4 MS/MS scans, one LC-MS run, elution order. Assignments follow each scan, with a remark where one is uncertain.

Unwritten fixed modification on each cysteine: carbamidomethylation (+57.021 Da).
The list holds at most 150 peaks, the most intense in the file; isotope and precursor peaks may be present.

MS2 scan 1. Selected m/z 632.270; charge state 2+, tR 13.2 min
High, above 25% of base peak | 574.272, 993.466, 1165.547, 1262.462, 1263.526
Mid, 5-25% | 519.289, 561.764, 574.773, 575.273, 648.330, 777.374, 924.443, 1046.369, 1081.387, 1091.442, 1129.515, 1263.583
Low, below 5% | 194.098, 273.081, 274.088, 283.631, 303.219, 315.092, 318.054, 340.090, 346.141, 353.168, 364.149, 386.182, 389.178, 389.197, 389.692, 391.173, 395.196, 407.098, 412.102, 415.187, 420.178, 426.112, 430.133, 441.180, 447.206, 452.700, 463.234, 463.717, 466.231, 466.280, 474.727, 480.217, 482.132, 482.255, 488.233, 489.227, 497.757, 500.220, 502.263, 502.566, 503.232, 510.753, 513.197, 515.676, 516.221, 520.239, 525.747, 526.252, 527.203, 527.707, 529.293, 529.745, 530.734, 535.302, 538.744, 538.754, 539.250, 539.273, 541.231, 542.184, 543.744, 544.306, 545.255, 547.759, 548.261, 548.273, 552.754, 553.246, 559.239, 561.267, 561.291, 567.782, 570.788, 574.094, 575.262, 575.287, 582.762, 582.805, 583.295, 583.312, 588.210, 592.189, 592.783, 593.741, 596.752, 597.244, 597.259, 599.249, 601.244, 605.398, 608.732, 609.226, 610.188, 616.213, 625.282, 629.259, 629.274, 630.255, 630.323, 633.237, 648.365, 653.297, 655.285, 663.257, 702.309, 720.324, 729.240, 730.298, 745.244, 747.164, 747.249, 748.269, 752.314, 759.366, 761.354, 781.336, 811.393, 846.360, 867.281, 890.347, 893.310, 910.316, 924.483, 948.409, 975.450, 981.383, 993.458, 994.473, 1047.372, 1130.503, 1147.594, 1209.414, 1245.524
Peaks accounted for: 340.09: b3; 389.18: b4-H3PO4; 502.26: y4-NH3; 519.29: y4; 547.76: y9-H3PO4^2+; 548.26: y9-H3PO4^2+ isotope; 596.75: y9^2+; 597.26: y9^2+ isotope; 630.32: y5-H2O; 648.33: y5; 745.24: b6; 759.37: y6-H2O; 777.37: y6; 924.44: y7; 993.47: y8-H3PO4; 994.47: y8-H3PO4 isotope; 1091.44: y8; 1263.53: p
Candidate: ATS[+79.9663]FEESERK
Confidence: good, 95%
Other candidates: none found

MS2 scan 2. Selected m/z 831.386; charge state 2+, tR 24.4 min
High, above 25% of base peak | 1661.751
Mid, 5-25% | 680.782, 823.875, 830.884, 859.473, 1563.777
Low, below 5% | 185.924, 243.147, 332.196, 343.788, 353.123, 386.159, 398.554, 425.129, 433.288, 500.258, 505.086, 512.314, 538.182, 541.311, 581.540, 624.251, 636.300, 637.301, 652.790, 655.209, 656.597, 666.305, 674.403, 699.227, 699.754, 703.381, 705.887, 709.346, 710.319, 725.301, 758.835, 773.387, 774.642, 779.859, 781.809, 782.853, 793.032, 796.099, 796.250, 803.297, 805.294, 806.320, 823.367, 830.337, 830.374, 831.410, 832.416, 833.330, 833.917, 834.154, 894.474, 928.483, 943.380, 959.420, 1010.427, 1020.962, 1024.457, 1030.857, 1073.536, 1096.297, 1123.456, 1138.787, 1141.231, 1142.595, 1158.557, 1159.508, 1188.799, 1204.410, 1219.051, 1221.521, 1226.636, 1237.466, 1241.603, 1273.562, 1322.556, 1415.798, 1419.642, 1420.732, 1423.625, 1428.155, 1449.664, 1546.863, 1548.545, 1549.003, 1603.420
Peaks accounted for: 243.15: b2; 636.30: y5; 652.79: y11-H2O^2+; 703.38: b6; 709.35: b13-H3PO4^2+; 710.32: y12^2+; 803.30: y6; 859.47: b8; 928.48: b9-H3PO4; 1024.46: y9-H3PO4; 1221.52: y10; 1322.56: y11; 1419.64: y12
Candidate: NKPTVYGVS[+79.9663]PNYDK
Confidence: firm, 99%
Other candidates: none found

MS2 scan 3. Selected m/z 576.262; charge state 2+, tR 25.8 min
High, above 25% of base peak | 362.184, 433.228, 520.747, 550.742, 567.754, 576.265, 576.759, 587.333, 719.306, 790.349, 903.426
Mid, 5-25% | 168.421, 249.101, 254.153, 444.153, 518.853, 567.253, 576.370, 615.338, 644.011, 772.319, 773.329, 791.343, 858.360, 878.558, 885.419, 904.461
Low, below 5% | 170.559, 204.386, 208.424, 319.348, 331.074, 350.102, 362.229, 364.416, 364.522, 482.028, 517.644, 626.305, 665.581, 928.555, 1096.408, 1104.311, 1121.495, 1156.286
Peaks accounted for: 249.10: b2; 362.18: b3; 433.23: b4; 444.15: int(SIY[+79.9663]); 520.75: y8^2+; 567.25: p-H2O^2+; 567.75: p-NH3^2+; 576.27: p^2+; 615.34: b6-H2O; 719.31: y5; 772.32: y6-H2O; 773.33: y6-NH3; 790.35: y6; 858.36: b7-H2O; 885.42: y7-H2O; 903.43: y7
Candidate: [-17.0265]-QHLASIY[+79.9663]EK
Confidence: firm, 99%
Other candidates: none found

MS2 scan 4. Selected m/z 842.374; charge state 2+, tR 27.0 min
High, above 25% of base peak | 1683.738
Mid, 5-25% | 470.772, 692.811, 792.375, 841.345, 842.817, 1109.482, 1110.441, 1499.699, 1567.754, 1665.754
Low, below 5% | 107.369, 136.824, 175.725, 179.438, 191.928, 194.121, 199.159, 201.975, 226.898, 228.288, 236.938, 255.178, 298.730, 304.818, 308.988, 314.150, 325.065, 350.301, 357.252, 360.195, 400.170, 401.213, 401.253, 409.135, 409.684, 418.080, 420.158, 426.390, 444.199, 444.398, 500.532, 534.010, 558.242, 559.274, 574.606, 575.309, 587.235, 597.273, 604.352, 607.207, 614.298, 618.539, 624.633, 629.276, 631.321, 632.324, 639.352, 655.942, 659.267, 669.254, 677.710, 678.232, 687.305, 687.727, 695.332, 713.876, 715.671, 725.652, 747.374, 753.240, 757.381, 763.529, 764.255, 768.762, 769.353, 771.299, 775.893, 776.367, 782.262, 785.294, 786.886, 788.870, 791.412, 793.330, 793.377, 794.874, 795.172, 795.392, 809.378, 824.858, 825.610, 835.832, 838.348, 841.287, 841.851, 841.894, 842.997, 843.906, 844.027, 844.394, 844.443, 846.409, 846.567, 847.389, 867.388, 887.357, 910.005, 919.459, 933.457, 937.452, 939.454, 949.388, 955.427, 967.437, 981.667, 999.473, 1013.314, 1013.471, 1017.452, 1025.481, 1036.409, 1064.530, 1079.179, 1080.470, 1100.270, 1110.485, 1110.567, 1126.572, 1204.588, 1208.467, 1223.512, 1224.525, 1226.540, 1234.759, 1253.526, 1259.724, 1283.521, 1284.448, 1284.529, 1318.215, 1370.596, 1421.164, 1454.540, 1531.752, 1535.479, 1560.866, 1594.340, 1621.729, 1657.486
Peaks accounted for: 314.15: b3; 401.21: y3; 614.30: b6-NH3; 631.32: b6; 757.38: y7; 955.43: y9-H3PO4; 1017.45: b10-H3PO4; 1036.41: y9-NH3; 1110.44: y10; 1223.51: y11; 1224.53: y11 isotope; 1283.52: b12; 1284.53: b12 isotope; 1370.60: y12; 1683.74: p
Candidate: QGQFLGS[+79.9663]ETSPAPER
Confidence: fair, 65%
Other candidates: QGQFLGSETS[+79.9663]PAPER - speculative, 20%; QGQFLGSET[+79.9663]SPAPER - speculative, 5%
Too few site-determining ions to place the modification firmly.

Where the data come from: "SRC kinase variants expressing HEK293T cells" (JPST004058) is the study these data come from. The biological material was derived from Homo sapiens. Sample conditions: strain: HEK293T; material: cell lysate; extract: TiO2 phosphopeptide enrichment. The sample was digested using trypsin.